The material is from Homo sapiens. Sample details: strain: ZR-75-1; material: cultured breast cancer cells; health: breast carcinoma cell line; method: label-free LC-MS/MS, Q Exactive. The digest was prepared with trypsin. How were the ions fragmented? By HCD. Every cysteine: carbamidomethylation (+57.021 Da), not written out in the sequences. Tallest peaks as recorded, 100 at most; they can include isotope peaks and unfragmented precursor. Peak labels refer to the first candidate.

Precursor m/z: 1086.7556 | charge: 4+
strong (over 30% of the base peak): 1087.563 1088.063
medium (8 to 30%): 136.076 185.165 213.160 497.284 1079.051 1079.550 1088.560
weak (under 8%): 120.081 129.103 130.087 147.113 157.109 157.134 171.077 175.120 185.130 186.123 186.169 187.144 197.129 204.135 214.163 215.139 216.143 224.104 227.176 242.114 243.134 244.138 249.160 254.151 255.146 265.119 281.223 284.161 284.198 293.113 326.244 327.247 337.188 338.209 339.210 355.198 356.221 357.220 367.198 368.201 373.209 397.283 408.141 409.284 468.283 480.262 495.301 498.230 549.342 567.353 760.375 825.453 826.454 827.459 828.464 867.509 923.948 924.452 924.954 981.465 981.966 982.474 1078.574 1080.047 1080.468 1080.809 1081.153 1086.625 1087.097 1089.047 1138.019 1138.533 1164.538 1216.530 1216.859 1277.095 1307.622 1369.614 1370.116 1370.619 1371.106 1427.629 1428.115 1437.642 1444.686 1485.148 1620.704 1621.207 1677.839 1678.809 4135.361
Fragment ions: y1 +K 147.113 | y2 +G 204.135 | y3 +Y 367.198 | y6 +YVM 760.375 | y9 +QFE 1164.538 | y15^2 923.948 | y16^2 +D 981.465 | y19^2 +PTD 1138.019 | y23^2 1369.614 | b2 +LV 213.160 | b3 +I 326.244 | b4 +A 397.283 | y1-18 129.103 | y1-17 130.087 | y2-18 186.123 | b6-18 567.353 | a2 185.165 | int(VIA) 284.198 | int(IAST) 373.209 | int(YED) 408.141 | imm(F) 120.081 | imm(Y) 136.076 | a2+i 186.169 | b2+i 214.163 | b3+i 327.247 | y3+i 368.201 | y15^2+i 924.452 | y15^2+2i 924.954 | y16^2+i 981.966 | y16^2+2i 982.474 | y23^2+i 1370.116 | y23^2+2i 1370.619
Peptide: LVIASTLYEDGTLDDGEYNPTDDRPSRADQFEYVMYGK [good]
Mass error: +1.9 ppm | Intensity explained: 25% | Species: Homo sapiens | Order not fixed by the main ion series: L1-V2, S5-D15, G16-N19, P20-D22, R24-D29, Q30-E32, Y33-M35